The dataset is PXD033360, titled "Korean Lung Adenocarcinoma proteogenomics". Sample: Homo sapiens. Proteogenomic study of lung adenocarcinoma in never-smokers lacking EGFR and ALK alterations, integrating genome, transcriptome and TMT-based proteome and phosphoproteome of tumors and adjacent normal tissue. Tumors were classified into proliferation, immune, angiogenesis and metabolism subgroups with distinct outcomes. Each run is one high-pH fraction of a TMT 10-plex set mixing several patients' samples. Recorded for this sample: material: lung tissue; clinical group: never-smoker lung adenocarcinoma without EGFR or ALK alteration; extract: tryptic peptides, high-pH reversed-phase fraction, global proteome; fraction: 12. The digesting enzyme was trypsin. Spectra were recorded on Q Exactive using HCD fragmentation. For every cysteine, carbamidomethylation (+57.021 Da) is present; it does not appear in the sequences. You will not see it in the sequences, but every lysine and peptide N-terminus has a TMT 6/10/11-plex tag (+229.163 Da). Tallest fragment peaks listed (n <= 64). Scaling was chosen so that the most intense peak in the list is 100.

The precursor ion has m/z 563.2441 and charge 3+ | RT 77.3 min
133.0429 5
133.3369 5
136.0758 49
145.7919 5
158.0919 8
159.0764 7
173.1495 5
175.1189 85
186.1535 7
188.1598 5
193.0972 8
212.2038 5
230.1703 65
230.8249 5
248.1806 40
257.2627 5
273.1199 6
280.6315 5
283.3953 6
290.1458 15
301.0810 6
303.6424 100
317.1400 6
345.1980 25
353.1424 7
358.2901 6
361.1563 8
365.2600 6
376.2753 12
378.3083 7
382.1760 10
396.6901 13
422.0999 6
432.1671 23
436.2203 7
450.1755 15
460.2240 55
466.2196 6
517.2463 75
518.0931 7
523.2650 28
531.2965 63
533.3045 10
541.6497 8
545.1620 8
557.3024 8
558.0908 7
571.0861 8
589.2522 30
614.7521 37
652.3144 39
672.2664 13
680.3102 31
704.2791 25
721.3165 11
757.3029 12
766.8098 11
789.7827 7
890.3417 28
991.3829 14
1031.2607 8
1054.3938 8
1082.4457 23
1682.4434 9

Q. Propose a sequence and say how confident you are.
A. DDGYTGEDCRDR (confidence 0.99)

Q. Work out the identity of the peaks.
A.
175.1189	y1
290.1458	y2
303.6424	y4^2
361.1563	y5^2
614.7521	y10^2
672.2664	y11^2
345.1980	b1
460.2240	b2
517.2463	b3
680.3102	b4
1082.4457	b8
757.3029	b11^2
158.0919	y1-17
273.1199	y2-17
589.2522	y4-17
704.2791	y5-17
890.3417	y7-17
991.3829	y8-17
652.3144	a4
159.0764	internal TG
317.1400	internal CR
432.1671	internal DCR
133.0429	immonium C(cam)
136.0758	immonium Y
230.1703	cleaved tag

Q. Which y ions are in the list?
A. y1, y2, y4, y5, y10 and y11.

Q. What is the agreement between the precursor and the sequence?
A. Computed m/z 563.2442, giving -0.1 ppm error.

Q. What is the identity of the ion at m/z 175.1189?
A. The peak at m/z 175.1189 is assigned to y1, which represents the last residue (R), charge 1+.

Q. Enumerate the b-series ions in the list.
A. b1, b2, b3, b4, b8 and b11.